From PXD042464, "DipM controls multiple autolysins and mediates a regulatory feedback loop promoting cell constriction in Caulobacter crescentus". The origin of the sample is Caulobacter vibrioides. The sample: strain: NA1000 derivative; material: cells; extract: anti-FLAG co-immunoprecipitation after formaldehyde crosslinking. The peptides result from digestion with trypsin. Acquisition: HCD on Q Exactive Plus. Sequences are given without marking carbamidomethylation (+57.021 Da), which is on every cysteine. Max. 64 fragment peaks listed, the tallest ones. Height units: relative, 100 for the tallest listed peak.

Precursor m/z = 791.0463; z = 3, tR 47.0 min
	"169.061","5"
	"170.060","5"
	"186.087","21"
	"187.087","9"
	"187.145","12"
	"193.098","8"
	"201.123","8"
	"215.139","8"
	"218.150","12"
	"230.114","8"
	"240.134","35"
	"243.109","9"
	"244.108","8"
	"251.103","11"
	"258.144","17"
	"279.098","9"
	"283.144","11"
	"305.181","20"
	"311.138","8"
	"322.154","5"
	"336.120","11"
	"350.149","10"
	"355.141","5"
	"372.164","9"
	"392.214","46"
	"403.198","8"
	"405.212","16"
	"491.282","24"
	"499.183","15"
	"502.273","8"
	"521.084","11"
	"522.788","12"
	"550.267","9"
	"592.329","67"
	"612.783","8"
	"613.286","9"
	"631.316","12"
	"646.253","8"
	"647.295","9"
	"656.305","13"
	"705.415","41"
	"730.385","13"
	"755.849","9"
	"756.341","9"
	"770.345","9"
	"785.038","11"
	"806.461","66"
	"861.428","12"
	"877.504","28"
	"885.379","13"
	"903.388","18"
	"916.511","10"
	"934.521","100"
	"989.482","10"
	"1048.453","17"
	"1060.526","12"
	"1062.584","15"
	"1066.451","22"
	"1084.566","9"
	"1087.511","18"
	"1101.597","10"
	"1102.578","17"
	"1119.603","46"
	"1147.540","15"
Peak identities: b9 (1087.511), y11 (1147.540), y7 (730.385), b11^2 (656.305), y8 (861.428), y10 (1060.526), y6 (631.316), p-H2O^3 (785.038), y9 (989.482), b11-H2O^2 (647.295), b13^2 (755.849), b10^2+i (613.286), b10^2 (612.783), y5 (502.273)
First choice: MEEARDIIEHSAQMVEQAGAR
ID confidence: probable
Calculated monoisotopic mass: 2370.1056 Da; Precursor error: +4.8 ppm; Cleavages seen: 8 of 20; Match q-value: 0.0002; Order not shown by the fragments: M1-E9, Q17-R21